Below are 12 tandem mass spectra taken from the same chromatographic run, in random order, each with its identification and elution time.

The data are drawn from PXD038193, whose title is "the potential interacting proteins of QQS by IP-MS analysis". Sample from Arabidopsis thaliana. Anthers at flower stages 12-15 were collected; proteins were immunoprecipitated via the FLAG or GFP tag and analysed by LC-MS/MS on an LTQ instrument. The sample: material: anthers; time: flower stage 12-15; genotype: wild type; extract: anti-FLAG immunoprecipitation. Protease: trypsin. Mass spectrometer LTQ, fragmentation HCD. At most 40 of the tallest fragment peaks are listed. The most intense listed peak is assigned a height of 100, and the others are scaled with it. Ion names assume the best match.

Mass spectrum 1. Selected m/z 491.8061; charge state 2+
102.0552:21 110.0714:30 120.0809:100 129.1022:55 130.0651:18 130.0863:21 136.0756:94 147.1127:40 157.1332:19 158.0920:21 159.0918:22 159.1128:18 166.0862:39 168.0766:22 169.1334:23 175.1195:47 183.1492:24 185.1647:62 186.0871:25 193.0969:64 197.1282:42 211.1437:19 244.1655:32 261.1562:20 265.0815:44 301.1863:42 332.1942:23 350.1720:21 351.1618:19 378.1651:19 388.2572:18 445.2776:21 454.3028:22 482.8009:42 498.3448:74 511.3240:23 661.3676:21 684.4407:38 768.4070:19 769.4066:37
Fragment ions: [(498.3448, "y4"), (175.1195, "y1"), (482.8009, "precursor-H2O++"), (684.4407, "y6"), (186.0871, "b2"), (168.0766, "b2-H2O"), (158.0920, "a2")]
Top candidate: QGISVPILR
ID confidence: near certain
RT: 38.9 min

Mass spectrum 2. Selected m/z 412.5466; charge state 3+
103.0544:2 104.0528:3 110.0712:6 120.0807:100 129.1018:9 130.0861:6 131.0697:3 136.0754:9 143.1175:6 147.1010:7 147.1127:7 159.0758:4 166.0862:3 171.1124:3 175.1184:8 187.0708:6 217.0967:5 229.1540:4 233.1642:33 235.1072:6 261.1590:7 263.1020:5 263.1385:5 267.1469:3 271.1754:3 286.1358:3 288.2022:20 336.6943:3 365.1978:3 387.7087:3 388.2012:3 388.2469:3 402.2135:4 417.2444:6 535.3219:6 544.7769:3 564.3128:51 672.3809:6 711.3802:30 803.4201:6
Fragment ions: [(120.0807, "F immonium"), (129.1018, "y1-H2O"), (147.1127, "y1"), (110.0712, "H immonium"), (803.4201, "y7"), (130.0861, "y1-NH3"), (535.3219, "y5"), (672.3809, "y6"), (235.1072, "a2"), (263.1020, "b2"), (402.2135, "y7++"), (336.6943, "y6++"), (544.7769, "y10++"), (104.0528, "M immonium")]
Top candidate: FDAVMHFAGLK
ID confidence: near certain
RT: 40.2 min

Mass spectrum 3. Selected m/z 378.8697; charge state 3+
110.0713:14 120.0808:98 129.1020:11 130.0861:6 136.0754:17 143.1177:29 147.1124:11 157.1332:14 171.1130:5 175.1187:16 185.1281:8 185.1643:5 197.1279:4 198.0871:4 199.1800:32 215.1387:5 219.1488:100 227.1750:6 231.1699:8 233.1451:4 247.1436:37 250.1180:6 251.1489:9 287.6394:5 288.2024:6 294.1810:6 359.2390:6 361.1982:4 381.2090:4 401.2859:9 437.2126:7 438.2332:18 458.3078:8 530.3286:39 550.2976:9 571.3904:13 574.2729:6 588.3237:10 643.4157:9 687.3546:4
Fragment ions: [(120.0808, "F immonium"), (247.1436, "b4++"), (438.2332, "y4"), (110.0713, "H immonium"), (147.1124, "y1"), (129.1020, "y1-H2O"), (251.1489, "b2"), (550.2976, "b5"), (437.2126, "HELG internal"), (294.1810, "y2"), (130.0861, "y1-NH3"), (381.2090, "y3")]
Top candidate: IHELGFGSFK
ID confidence: near certain
RT: 31.0 min

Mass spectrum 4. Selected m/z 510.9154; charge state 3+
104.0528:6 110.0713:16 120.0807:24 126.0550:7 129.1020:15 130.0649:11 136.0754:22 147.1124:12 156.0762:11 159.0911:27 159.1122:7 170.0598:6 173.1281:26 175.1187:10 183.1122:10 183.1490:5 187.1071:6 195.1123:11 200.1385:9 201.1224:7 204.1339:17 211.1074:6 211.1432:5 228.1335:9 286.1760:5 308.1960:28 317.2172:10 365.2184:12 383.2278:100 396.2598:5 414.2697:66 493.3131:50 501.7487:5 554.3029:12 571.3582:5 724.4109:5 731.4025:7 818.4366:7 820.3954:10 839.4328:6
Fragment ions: [(159.0911, "W immonium"), (136.0754, "Y immonium"), (110.0713, "H immonium"), (554.3029, "y4"), (175.1187, "y1"), (228.1335, "b2"), (200.1385, "a2"), (839.4328, "y7"), (211.1074, "b2-NH3"), (501.7487, "y8++"), (724.4109, "y6")]
Top candidate: LNWDYDAVHIER
ID confidence: near certain
RT: 38.2 min

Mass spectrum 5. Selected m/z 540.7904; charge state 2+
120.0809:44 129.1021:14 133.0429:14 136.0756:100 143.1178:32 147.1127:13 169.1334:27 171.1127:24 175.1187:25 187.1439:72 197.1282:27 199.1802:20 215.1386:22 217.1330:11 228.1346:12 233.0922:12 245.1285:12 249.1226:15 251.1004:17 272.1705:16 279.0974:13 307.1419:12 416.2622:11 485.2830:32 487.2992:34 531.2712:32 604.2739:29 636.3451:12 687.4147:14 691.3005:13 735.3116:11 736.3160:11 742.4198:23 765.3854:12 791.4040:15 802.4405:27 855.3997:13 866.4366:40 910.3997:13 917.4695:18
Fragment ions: [(187.1439, "a2"), (120.0809, "F immonium"), (866.4366, "y7"), (197.1282, "b2-H2O"), (175.1187, "y1"), (215.1386, "b2"), (765.3854, "y6"), (636.3451, "y5")]
Top candidate: TLTENFTVR
ID confidence: near certain
RT: 24.5 min

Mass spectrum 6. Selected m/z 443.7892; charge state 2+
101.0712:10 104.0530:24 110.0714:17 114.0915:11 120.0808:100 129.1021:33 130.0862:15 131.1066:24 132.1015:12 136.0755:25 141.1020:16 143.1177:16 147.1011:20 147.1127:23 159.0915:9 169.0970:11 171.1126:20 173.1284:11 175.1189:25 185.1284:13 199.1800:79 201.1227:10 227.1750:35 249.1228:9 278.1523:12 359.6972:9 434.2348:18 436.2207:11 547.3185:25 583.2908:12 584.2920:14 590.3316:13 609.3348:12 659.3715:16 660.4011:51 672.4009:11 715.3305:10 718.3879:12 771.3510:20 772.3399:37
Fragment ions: [(199.1800, "a2"), (660.4011, "y6"), (227.1750, "b2"), (547.3185, "y5"), (175.1189, "y1"), (434.2348, "y4")]
Top candidate: LIILTASR
ID confidence: very likely
RT: 28.6 min

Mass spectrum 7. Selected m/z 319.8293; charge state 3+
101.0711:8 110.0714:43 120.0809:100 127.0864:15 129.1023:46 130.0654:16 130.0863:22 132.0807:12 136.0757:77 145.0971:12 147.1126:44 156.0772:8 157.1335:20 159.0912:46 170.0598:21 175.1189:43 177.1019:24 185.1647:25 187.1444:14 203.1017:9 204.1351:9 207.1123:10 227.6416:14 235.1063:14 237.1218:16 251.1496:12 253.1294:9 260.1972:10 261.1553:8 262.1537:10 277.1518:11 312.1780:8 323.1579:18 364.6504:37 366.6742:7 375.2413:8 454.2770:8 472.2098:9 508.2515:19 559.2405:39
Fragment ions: [(159.0912, "W immonium"), (110.0714, "H immonium"), (175.1189, "y1"), (559.2405, "y4"), (364.6504, "y5-NH3++"), (185.1647, "a2"), (472.2098, "y3"), (312.1780, "y2")]
Top candidate: LVWSC(cam)HR
ID confidence: very likely
RT: 14.4 min

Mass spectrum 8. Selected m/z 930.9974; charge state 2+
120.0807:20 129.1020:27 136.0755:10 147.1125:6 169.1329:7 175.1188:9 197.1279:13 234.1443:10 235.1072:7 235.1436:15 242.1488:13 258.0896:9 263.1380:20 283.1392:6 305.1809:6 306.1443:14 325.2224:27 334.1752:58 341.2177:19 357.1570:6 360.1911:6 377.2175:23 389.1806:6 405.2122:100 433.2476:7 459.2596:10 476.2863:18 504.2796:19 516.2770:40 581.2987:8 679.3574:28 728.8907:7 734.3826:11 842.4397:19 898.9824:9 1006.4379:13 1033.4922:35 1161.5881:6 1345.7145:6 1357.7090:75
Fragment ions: [(405.2122, "b4"), (1357.7090, "y13"), (334.1752, "b3"), (516.2770, "y5"), (1033.4922, "y10"), (679.3574, "y13++"), (325.2224, "PVK internal"), (129.1020, "y1-H2O"), (377.2175, "a4"), (263.1380, "b2"), (120.0807, "F immonium"), (504.2796, "b5"), (476.2863, "a5"), (235.1436, "a2"), (306.1443, "YAA internal"), (197.1279, "VP internal"), (242.1488, "AAV internal"), (734.3826, "y7"), (136.0755, "Y immonium"), (234.1443, "y2"), (581.2987, "y11++"), (235.1072, "YA internal"), (169.1329, "VP-CO internal"), (728.8907, "y14++"), (283.1392, "PNA internal"), (1345.7145, "b13"), (1161.5881, "y11"), (305.1809, "y3"), (147.1125, "y1")]
Top candidate: VYAAVPVKPSDAFPNASK
ID confidence: near certain
RT: 31.6 min

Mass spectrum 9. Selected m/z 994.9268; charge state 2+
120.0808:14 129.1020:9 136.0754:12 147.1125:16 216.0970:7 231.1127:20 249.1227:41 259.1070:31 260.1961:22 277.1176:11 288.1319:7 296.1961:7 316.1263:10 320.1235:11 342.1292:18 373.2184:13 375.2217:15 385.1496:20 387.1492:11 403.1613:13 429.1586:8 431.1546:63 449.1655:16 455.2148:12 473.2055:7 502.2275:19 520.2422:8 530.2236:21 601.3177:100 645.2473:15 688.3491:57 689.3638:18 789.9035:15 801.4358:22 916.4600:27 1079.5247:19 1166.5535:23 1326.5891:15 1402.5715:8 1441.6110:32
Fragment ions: [(601.3177, "y5"), (431.1546, "b4-H2O"), (688.3491, "y6"), (249.1227, "a2"), (1441.6110, "y12"), (259.1070, "b2-H2O"), (916.4600, "y8"), (1166.5535, "y10"), (801.4358, "y7"), (260.1961, "y2"), (530.2236, "b5-H2O"), (1079.5247, "y9"), (342.1292, "PED internal"), (449.1655, "b4"), (147.1125, "y1"), (375.2217, "y3"), (1326.5891, "y11"), (645.2473, "b6-H2O"), (120.0808, "F immonium"), (136.0754, "Y immonium"), (455.2148, "PEDL internal"), (320.1235, "FGD internal"), (277.1176, "b2"), (387.1492, "GDVD internal"), (316.1263, "b3-H2O"), (129.1020, "y1-H2O"), (429.1586, "SPED internal")]
Top candidate: EFGDVDC(cam)SYDLSPEDLK
ID confidence: near certain
RT: 42.8 min

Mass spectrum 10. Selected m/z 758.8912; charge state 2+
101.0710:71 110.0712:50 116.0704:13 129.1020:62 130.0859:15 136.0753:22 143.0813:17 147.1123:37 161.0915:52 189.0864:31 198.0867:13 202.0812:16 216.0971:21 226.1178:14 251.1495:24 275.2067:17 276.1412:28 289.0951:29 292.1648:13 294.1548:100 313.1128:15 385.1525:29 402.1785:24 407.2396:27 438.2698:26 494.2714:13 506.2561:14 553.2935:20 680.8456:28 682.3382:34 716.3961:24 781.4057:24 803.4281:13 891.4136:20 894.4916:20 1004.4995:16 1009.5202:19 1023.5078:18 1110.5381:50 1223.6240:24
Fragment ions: [(294.1548, "b3"), (101.0710, "Q immonium"), (129.1020, "a2"), (1110.5381, "y11"), (110.0712, "H immonium"), (147.1123, "y1"), (680.8456, "y13++"), (407.2396, "b4"), (251.1495, "HL internal"), (1223.6240, "y12"), (716.3961, "y7"), (136.0753, "Y immonium"), (216.0971, "SQ internal"), (1023.5078, "y10"), (130.0859, "y1-NH3"), (506.2561, "y5"), (494.2714, "b5"), (198.0867, "SQ-H2O internal"), (803.4281, "y8")]
Top candidate: GVHLSGYSPLGSQSK
ID confidence: near certain
Probable co-eluting peptide: TSQNSELNNM(ox)QDLVEDYKK [z=3] - b2 189.0864, y2 275.2067, y3 438.2698, y4 553.2935, y5 682.3382, y6 781.4057, y7 894.4916, y8 1009.5202
RT: 23.7 min

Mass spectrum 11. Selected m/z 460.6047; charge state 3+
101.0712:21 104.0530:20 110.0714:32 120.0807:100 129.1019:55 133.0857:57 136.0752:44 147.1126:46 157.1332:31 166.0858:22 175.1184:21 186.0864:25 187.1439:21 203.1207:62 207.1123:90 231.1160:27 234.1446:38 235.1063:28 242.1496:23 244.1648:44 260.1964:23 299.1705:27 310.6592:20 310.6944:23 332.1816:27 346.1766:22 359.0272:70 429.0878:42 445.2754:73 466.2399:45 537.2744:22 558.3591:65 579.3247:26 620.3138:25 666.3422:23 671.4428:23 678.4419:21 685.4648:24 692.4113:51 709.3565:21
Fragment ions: [(445.2754, "y4"), (558.3591, "y5"), (129.1019, "y1-H2O"), (147.1126, "y1"), (466.2399, "b4"), (110.0714, "H immonium"), (299.1705, "NIA internal"), (620.3138, "b6-H2O"), (671.4428, "y6"), (260.1964, "y2"), (537.2744, "b5"), (346.1766, "b7-H2O++"), (709.3565, "b7"), (101.0712, "Q immonium"), (310.6592, "b6-H2O++")]
Top candidate: HTNIATALLGQIK
ID confidence: near certain
RT: 45.6 min

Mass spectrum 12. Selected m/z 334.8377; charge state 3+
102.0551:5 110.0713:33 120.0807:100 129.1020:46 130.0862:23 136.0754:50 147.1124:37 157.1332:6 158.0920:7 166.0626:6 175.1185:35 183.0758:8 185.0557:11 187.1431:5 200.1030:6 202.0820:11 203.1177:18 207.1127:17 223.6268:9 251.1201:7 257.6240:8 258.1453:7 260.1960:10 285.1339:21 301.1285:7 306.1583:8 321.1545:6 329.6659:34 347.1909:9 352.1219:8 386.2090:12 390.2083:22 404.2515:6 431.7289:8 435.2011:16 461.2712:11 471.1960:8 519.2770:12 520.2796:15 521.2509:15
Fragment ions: [(120.0807, "F immonium"), (129.1020, "y1-H2O"), (147.1124, "y1"), (110.0713, "H immonium"), (130.0862, "y1-NH3"), (285.1339, "b2"), (461.2712, "y4"), (260.1960, "y2"), (471.1960, "b4"), (258.1453, "y5-NH3++"), (102.0551, "E immonium")]
Top candidate: FHEGASNLK
ID confidence: near certain
RT: 8.1 min